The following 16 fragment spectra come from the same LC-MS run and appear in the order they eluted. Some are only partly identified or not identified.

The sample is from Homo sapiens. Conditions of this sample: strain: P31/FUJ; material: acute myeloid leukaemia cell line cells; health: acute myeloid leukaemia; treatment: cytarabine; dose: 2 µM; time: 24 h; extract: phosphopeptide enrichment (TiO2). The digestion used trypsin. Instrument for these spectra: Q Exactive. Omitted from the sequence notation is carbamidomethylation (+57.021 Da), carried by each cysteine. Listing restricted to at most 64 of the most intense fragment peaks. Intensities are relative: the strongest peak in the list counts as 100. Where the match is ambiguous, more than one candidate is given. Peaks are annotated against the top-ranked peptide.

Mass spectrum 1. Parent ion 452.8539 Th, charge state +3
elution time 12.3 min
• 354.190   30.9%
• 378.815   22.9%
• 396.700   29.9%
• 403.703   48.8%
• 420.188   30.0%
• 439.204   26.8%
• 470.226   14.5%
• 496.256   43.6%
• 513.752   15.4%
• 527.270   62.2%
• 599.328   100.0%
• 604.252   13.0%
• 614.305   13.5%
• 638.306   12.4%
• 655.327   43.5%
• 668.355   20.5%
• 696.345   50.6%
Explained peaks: 527.270 [y4], 655.327 [y5], 396.700 [y6^2+], 470.226 [y7^2+], 513.752 [y8^2+], 638.306 [y5-NH3], 604.252 [b5-H3PO4], 420.188 [precursor-H3PO4^3+]
Likeliest peptide: S[Phospho]YSFHQSQHR, 0.90; SY[Phospho]SFHQSQHR, 0.05
The peaks do not settle the modification site.

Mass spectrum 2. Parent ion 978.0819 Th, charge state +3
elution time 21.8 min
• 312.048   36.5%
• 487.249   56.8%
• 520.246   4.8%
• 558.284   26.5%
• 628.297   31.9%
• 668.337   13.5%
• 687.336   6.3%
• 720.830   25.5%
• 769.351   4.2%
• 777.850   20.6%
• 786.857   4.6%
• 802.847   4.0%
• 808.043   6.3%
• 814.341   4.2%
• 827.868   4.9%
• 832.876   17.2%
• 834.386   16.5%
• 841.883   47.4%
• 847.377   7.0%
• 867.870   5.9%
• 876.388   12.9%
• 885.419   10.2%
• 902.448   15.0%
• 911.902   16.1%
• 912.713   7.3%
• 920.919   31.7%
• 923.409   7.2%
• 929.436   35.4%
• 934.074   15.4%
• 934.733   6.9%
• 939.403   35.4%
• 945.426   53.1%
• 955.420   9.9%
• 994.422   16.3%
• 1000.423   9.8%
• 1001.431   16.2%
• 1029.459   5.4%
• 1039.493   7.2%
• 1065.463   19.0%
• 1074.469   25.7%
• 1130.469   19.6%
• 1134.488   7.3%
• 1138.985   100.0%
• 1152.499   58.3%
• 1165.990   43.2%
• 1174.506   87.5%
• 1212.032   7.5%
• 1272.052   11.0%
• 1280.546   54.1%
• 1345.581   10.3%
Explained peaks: 487.249 [y4], 558.284 [y5], 687.336 [y6], 834.386 [y7], 994.422 [y8], 1065.463 [y9], 1152.499 [y10], 1280.546 [y11], 1000.423 [b8], 1134.488 [y10-H2O], 668.337 [b6-H3PO4], 902.448 [b8-H3PO4], 1039.493 [b9-H3PO4], 628.297 [b11-H3PO4^2+], 720.830 [b13-H3PO4^2+], 777.850 [b14-H3PO4^2+], 841.883 [b15-H3PO4^2+], 885.419 [b16-H3PO4^2+], 920.919 [b17-H3PO4^2+], 1074.469 [b19-H3PO4^2+], 1138.985 [b20-H3PO4^2+], 1174.506 [b21-H3PO4^2+], 945.426 [precursor-H3PO4^3+]
Likeliest peptide: S[Phospho]VEDVRPHHTDANNQSACFEAPDQK, 0.99

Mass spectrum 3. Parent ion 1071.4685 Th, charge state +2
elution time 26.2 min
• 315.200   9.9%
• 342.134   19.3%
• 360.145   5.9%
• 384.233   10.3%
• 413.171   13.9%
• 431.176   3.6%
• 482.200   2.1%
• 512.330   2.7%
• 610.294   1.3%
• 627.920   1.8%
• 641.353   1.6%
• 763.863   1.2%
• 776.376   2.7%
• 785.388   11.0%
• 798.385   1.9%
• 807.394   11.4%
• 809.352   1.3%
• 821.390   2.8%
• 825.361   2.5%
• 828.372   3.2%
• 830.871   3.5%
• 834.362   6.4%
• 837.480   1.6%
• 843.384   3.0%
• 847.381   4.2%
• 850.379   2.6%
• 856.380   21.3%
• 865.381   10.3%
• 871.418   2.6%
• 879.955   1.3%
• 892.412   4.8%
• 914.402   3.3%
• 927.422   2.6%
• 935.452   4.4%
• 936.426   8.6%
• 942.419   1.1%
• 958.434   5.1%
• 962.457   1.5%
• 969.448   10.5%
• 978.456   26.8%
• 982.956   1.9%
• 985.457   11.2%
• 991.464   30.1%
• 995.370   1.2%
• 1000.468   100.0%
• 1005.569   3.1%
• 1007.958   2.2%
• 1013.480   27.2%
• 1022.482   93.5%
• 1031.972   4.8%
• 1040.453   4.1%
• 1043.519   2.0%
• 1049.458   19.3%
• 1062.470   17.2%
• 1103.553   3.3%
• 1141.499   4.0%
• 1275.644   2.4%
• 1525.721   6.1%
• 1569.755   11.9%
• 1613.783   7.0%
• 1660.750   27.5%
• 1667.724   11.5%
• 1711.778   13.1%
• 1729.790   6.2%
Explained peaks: 315.200 [y3], 482.200 [y4], 610.294 [y5], 935.452 [y8], 1103.553 [y10], 1275.644 [y12], 1660.750 [b16], 830.871 [b16^2+], 641.353 [y6-H3PO4], 821.390 [y7-NH3], 837.480 [y8-H3PO4], 1005.569 [y10-H3PO4], 1729.790 [b17-H3PO4], 865.381 [b17-H3PO4^2+], 1022.482 [precursor-H3PO4^2+], 1062.470 [precursor-H2O^2+]
Likeliest peptide: S[Phospho]ETAPAETATPAPVEKS[Phospho]PAK, 0.80; SET[Phospho]APAETATPAPVEKS[Phospho]PAK, 0.10
The peaks do not settle the modification site.

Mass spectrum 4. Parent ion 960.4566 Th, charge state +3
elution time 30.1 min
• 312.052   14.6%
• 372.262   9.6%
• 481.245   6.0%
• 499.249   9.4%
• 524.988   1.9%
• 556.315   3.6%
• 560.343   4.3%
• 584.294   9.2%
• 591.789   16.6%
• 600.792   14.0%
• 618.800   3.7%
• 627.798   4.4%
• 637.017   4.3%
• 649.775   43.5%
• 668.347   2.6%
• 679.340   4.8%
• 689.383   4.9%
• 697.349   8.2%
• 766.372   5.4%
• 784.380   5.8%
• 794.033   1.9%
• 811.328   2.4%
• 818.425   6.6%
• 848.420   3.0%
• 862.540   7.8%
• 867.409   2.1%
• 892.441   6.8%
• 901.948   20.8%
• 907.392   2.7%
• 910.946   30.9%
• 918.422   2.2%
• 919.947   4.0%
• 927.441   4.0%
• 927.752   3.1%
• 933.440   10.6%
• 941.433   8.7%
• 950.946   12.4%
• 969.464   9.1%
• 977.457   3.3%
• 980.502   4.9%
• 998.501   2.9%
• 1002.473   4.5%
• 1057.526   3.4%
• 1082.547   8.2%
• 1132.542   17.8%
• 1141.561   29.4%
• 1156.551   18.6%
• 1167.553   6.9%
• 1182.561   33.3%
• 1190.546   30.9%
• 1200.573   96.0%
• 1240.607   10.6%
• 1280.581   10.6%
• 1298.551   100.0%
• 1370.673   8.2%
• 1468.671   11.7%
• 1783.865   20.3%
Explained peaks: 372.262 [y3], 560.343 [y5], 689.383 [y6], 818.425 [y7], 933.440 [y8], 1298.551 [y11], 649.775 [y11^2+], 1468.671 [y13], 941.433 [y17^2+], 1190.546 [y23^2+], 998.501 [b11], 1002.473 [y9-H3PO4], 1200.573 [y11-H3PO4], 600.792 [y11-H3PO4^2+], 1370.673 [y13-H3PO4], 1783.865 [y17-H3PO4], 892.441 [y17-H3PO4^2+], 1057.526 [y21-H3PO4^2+], 1141.561 [y23-H3PO4^2+], 1240.607 [y25-H3PO4^2+], 1280.581 [y25-H2O^2+], 980.502 [b11-H2O], 499.249 [internal PASATA]
Likeliest peptide: TLSPTPASATAPTSQGIPTS[Phospho]DEESTPKK, 0.75; TLSPTPASATAPTSQGIPT[Phospho]SDEESTPKK, 0.15
The peaks do not settle the modification site.

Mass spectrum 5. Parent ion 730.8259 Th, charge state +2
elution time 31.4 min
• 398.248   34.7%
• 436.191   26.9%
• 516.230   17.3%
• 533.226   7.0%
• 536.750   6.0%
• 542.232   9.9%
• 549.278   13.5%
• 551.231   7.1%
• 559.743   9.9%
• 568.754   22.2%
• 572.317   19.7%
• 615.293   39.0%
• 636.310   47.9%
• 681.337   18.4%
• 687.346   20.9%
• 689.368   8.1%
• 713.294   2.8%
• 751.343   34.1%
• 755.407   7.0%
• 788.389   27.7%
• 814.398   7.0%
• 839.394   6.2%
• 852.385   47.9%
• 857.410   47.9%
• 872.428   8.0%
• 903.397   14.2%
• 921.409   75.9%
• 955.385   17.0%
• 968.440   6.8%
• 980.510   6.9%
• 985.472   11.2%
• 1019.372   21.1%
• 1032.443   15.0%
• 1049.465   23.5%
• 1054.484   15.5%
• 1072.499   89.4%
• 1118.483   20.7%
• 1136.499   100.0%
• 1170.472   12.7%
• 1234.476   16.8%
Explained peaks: 436.191 [y3], 549.278 [y4], 636.310 [y5], 751.343 [y6], 852.385 [y7], 1019.372 [y8], 1234.476 [y10], 788.389 [y7-CH4SO], 921.409 [y8-H3PO4], 955.385 [y8-CH4SO], 1049.465 [y9-H3PO4], 1136.499 [y10-H3PO4], 1170.472 [y10-CH4SO], 568.754 [y10-H3PO4^2+], 814.398 [b8-H3PO4]
Likeliest peptide: ILSQS[Phospho]TDSLNM[Oxidation]R, 0.98

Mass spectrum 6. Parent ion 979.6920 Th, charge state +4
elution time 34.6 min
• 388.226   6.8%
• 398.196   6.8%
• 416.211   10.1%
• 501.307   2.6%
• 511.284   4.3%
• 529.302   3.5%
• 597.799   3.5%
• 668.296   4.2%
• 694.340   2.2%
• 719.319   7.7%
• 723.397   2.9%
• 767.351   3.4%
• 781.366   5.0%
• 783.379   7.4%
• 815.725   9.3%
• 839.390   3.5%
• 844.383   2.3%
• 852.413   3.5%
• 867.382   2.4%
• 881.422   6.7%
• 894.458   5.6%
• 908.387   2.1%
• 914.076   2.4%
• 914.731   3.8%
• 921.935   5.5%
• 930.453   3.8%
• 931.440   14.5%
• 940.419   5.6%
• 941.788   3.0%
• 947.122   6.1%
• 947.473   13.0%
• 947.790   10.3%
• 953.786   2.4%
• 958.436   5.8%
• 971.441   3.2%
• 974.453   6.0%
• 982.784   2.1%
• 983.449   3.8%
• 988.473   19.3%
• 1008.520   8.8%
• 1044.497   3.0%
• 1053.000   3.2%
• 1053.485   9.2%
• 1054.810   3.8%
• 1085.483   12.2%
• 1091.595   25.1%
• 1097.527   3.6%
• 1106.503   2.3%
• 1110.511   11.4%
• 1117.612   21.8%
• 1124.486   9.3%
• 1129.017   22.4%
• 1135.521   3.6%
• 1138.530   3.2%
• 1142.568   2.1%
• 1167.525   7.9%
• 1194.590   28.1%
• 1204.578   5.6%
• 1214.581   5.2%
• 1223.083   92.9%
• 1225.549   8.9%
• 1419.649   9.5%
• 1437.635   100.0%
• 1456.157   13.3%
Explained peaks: 694.340 [y7], 781.366 [y8], 894.458 [y9], 1138.530 [y11], 1225.549 [y12], 1437.635 [y14], 719.319 [y14^2+], 783.379 [y15^2+], 988.473 [y19^2+], 1053.000 [y20^2+], 1110.511 [y21^2+], 1223.083 [y23^2+], 815.725 [y23^3+], 1167.525 [y32^3+], 416.211 [b5], 529.302 [b6], 1419.649 [y14-H2O], 931.440 [y18-NH3^2+], 1044.497 [y20-NH3^2+], 1214.581 [y23-NH3^2+], 398.196 [b5-H2O], 511.284 [b6-H2O], 921.935 [b18-H3PO4^2+], 501.307 [a6]
Likeliest peptide: SGSALLQS[Phospho]QSSTEDPKDEPAELKPDSEDLSSQSSASK, 0.25; SGSALLQSQS[Phospho]STEDPKDEPAELKPDSEDLSSQSSASK, 0.25; SGSALLQSQSS[Phospho]TEDPKDEPAELKPDSEDLSSQSSASK, 0.25; SGSALLQSQSST[Phospho]EDPKDEPAELKPDSEDLSSQSSASK, 0.15
The peaks do not settle the modification site.

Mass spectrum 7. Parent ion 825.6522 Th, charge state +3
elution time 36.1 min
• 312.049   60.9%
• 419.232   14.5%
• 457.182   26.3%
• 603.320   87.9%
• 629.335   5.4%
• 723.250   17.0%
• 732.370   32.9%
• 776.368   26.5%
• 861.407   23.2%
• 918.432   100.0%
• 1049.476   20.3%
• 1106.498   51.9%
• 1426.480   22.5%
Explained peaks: 419.232 [y3], 603.320 [y5], 732.370 [y6], 861.407 [y7], 918.432 [y8], 1049.476 [y9], 1106.498 [y10], 723.250 [b6], 1426.480 [b13], 457.182 [b4-H3PO4]
Likeliest peptide: HS[Phospho]SYPAGTEDDEGMGEEPSPFR, 0.45; HSS[Phospho]YPAGTEDDEGMGEEPSPFR, 0.40
The peaks do not settle the modification site.

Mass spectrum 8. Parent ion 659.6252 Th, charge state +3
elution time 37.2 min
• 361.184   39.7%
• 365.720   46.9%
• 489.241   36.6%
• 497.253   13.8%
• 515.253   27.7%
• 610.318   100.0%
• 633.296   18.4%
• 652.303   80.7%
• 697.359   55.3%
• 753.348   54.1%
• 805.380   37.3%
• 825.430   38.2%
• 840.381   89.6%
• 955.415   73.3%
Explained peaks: 361.184 [y3], 489.241 [y4], 652.303 [y5], 753.348 [y6], 840.381 [y7], 955.415 [y8], 633.296 [y11-H3PO4^2+]
Likeliest peptide: SQIDVALS[Phospho]QDSTYQGER, 0.75; S[Phospho]QIDVALSQDSTYQGER, 0.15
The peaks do not settle the modification site.

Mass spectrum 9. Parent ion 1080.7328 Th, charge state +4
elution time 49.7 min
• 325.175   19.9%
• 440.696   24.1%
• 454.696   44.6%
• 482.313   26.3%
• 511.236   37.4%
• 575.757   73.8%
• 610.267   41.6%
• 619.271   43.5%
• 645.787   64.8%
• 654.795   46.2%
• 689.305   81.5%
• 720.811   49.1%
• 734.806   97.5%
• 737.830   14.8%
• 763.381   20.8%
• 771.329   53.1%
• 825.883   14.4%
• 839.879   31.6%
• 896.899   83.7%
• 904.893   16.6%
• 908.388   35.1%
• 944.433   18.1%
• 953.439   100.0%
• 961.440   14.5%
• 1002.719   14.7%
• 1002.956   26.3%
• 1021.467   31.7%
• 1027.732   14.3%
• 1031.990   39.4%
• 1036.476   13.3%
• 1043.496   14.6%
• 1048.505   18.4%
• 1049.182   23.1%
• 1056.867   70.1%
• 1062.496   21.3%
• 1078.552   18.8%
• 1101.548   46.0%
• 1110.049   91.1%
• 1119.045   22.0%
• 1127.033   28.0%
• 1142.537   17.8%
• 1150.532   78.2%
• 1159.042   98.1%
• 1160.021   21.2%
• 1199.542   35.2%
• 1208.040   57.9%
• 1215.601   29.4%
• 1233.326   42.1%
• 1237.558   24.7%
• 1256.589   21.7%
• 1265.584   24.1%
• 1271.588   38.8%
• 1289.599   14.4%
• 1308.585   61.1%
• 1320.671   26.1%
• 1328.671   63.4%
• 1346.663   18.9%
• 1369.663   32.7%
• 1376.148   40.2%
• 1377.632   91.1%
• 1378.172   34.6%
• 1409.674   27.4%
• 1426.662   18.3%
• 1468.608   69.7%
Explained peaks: 763.381 [y6], 1208.040 [y20^2+], 1426.662 [y24^2+], 771.329 [b7], 908.388 [b8], 454.696 [b8^2+], 1021.467 [b9], 511.236 [b9^2+], 1150.532 [b10], 575.757 [b10^2+], 1237.558 [b11], 619.271 [b11^2+], 1308.585 [b12], 654.795 [b12^2+], 1468.608 [b13], 734.806 [b13^2+], 839.879 [b15^2+], 896.899 [b16^2+], 953.439 [b17^2+], 1256.589 [y10-NH3], 1159.042 [y20-H3PO4^2+], 1199.542 [y20-NH3^2+], 1215.601 [y21-H3PO4^2+], 610.267 [b11-H2O^2+], 645.787 [b12-H2O^2+], 944.433 [b17-H2O^2+]
Likeliest peptide: DREGPTDHLESACPLNLPLQNNHT[Phospho]AADM[Oxidation]YLSPVRS[Phospho]PK, 0.40; DREGPTDHLESACPLNLPLQNNHTAADM[Oxidation]YLS[Phospho]PVRS[Phospho]PK, 0.30; DREGPTDHLESACPLNLPLQNNHT[Phospho]AADM[Oxidation]YLS[Phospho]PVRSPK, 0.05; DREGPTDHLESACPLNLPLQNNHTAADM[Oxidation]Y[Phospho]LSPVRS[Phospho]PK, 0.05
The peaks do not settle the modification site.

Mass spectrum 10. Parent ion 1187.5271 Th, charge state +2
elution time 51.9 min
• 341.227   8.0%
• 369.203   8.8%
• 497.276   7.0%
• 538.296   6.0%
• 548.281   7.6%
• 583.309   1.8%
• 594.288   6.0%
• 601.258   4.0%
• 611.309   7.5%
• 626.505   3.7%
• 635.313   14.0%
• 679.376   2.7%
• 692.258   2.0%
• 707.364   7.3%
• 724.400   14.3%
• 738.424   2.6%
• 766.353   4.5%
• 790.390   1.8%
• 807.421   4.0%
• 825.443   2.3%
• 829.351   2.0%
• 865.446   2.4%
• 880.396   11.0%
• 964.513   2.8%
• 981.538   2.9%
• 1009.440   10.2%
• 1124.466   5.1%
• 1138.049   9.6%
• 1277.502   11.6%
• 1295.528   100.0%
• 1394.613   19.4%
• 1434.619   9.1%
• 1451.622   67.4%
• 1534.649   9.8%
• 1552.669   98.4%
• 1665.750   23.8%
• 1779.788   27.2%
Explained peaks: 548.281 [y4], 635.313 [y5], 766.353 [y6], 880.396 [y7], 1009.440 [y8], 1124.466 [y9], 1295.528 [y11], 1451.622 [y13], 1552.669 [y14], 1665.750 [y15], 1779.788 [y16], 1534.649 [y14-H2O], 497.276 [b5-H3PO4], 611.309 [b6-H3PO4], 692.258 [b6-NH3], 724.400 [b7-H3PO4], 825.443 [b8-H3PO4], 981.538 [b10-H3PO4]
Likeliest peptide: SVS[Phospho]IQNITGVGNDENMSNTWK, 0.60; S[Phospho]VSIQNITGVGNDENMSNTWK, 0.40
The peaks do not settle the modification site.

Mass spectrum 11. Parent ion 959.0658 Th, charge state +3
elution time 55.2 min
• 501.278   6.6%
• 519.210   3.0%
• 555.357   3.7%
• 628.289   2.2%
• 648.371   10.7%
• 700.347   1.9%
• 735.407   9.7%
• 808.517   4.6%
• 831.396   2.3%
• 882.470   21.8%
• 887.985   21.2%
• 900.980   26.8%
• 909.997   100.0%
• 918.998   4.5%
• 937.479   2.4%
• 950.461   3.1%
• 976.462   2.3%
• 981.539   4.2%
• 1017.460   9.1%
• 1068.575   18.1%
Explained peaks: 648.371 [y6], 735.407 [y7], 882.470 [y8], 981.539 [y9], 1068.575 [y10]
Likeliest peptide: S[Phospho]EDDSAKFDSNEEDSASVFSPSFGLK, 0.20; SEDDS[Phospho]AKFDSNEEDSASVFSPSFGLK, 0.15; SEDDSAKFDS[Phospho]NEEDSASVFSPSFGLK, 0.15; SEDDSAKFDSNEEDS[Phospho]ASVFSPSFGLK, 0.10
The peaks do not settle the modification site.

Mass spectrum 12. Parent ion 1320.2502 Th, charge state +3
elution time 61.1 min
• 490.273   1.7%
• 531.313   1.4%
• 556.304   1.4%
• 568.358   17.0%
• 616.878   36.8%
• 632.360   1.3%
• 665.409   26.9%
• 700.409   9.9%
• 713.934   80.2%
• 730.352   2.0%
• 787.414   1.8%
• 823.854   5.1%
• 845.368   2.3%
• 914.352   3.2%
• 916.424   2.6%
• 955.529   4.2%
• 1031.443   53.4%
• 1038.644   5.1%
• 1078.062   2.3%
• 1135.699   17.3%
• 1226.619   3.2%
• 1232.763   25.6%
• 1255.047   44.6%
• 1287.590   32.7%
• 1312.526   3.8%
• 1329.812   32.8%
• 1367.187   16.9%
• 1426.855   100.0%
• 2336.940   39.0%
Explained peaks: 490.273 [y4], 700.409 [y6], 1038.644 [y9], 1135.699 [y10], 568.358 [y10^2+], 1232.763 [y11], 616.878 [y11^2+], 1329.812 [y12], 665.409 [y12^2+], 1426.855 [y13], 713.934 [y13^2+], 955.529 [y18^2+], 916.424 [b8], 1031.443 [b9], 1312.526 [b12-H3PO4], 1287.590 [precursor-H3PO4^3+]
Likeliest peptide: ADDFPVRDDPS[Phospho]DVT[Phospho]DEDEGPAEPPPPPKLPLPAFR, 0.90

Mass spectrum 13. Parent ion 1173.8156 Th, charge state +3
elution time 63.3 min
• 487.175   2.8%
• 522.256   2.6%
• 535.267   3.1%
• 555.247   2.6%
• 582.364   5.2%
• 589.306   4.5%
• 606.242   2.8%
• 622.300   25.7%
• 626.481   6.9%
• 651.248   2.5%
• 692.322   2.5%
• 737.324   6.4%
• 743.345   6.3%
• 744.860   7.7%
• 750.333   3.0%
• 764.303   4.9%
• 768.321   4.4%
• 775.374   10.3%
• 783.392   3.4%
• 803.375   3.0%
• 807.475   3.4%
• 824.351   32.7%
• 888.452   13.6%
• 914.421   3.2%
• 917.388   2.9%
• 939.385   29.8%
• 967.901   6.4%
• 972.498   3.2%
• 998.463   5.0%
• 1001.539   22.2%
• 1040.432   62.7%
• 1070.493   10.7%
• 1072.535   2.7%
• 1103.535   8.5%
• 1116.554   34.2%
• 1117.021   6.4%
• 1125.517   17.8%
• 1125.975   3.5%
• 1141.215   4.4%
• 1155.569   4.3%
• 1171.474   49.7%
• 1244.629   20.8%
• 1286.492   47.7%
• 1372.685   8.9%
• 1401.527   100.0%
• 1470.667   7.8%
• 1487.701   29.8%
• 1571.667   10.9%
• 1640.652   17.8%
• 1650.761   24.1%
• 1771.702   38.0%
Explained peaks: 535.267 [y4], 622.300 [y5], 737.324 [y6], 824.351 [y7], 939.385 [y8], 1040.432 [y9], 1171.474 [y10], 1286.492 [y11], 1401.527 [y12], 589.306 [b5], 775.374 [b7], 888.452 [b8], 1001.539 [b9], 1116.554 [b10], 1244.629 [b12], 1372.685 [b13], 1487.701 [b14], 1650.761 [b15], 1640.652 [y15-H3PO4], 1771.702 [y16-H3PO4], 1155.569 [b11-H2O], 1470.667 [b14-NH3]
Likeliest peptide: KQGFQGELLDGAQDYMS[Phospho]GLDDMTDSDSCLSR, 0.99

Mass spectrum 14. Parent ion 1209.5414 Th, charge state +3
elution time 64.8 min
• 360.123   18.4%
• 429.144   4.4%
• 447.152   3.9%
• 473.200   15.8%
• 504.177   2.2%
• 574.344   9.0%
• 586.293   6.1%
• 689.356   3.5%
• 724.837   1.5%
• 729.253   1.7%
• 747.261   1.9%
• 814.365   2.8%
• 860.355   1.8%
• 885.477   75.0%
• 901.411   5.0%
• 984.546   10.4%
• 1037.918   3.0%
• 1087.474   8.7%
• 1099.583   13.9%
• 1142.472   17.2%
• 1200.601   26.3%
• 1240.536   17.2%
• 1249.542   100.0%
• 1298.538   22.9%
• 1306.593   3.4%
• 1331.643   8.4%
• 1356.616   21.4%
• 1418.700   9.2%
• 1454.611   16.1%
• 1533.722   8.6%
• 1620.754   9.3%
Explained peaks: 689.356 [y7], 885.477 [y9], 984.546 [y10], 1099.583 [y11], 1200.601 [y12], 447.152 [b4], 504.177 [b5], 747.261 [b7], 860.355 [b8], 1087.474 [b10], 429.144 [b4-H2O], 729.253 [b7-H2O]
Likeliest peptide: [Acetyl]-MDSAGQDINLNS[Phospho]PNKGLLSDSM[Oxidation]TDVPVDTGVAAR, 0.40; [Acetyl]-MDSAGQDINLNSPNKGLLS[Phospho]DSM[Oxidation]TDVPVDTGVAAR, 0.25; [Acetyl]-MDSAGQDINLNSPNKGLLSDS[Phospho]M[Oxidation]TDVPVDTGVAAR, 0.20
The peaks do not settle the modification site.

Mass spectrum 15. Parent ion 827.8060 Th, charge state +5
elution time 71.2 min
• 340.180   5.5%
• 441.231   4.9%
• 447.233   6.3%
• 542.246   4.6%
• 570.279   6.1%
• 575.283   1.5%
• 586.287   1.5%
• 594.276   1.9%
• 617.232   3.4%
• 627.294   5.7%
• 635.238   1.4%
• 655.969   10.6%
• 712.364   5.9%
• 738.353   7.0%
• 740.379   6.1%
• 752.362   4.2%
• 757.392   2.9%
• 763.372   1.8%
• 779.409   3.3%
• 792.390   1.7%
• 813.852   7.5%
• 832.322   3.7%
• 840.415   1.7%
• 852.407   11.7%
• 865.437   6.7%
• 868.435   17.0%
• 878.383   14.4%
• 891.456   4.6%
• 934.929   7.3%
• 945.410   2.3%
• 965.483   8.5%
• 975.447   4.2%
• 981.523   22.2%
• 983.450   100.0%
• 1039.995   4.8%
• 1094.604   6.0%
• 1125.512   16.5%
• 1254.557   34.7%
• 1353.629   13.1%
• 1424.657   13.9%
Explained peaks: 447.233 [y3], 575.283 [y4], 738.353 [y5], 852.407 [y6], 965.483 [y7], 1125.512 [y8], 1254.557 [y9], 1353.629 [y10], 1424.657 [y11], 813.852 [y13^2+], 878.383 [y14^2+], 934.929 [y15^2+], 983.450 [y16^2+], 655.969 [y16^3+], 1039.995 [y17^2+], 1094.604 [b10], 441.231 [internal PTLE], 542.246 [internal PLESD], 570.279 [internal PTLEE], 627.294 [internal PTLEEG], 635.238 [internal PS[Phospho]PTAT]
Likeliest peptide: IIPTLEEGLQLPS[Phospho]PTATSQLPLESDAVECLNYQHYK, 0.60; IIPTLEEGLQLPSPTATS[Phospho]QLPLESDAVECLNYQHYK, 0.10; IIPTLEEGLQLPSPT[Phospho]ATSQLPLESDAVECLNYQHYK, 0.10; IIPTLEEGLQLPSPTAT[Phospho]SQLPLESDAVECLNYQHYK, 0.10
The peaks do not settle the modification site.

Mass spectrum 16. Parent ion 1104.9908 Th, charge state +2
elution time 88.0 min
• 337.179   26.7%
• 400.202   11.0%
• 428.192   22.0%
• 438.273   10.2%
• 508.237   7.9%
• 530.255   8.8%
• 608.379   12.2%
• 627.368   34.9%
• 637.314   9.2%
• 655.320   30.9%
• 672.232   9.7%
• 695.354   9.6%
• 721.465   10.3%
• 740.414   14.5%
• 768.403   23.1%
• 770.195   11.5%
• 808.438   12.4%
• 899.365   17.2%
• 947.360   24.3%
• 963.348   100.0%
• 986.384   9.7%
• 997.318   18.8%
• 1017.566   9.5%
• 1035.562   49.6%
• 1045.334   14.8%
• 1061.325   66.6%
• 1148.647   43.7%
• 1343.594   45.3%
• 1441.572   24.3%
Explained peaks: 1061.325 [y8], 1441.572 [y12], 438.273 [b5], 655.320 [b7], 768.403 [b8], 1035.562 [b11], 1148.647 [b12], 963.348 [y8-H3PO4], 1343.594 [y12-H3PO4], 637.314 [b7-H2O], 740.414 [a8], 428.192 [internal LPGC]
Likeliest peptide: GLGLPGCIPGLLPENS[Phospho]M[Oxidation]DCI, 0.90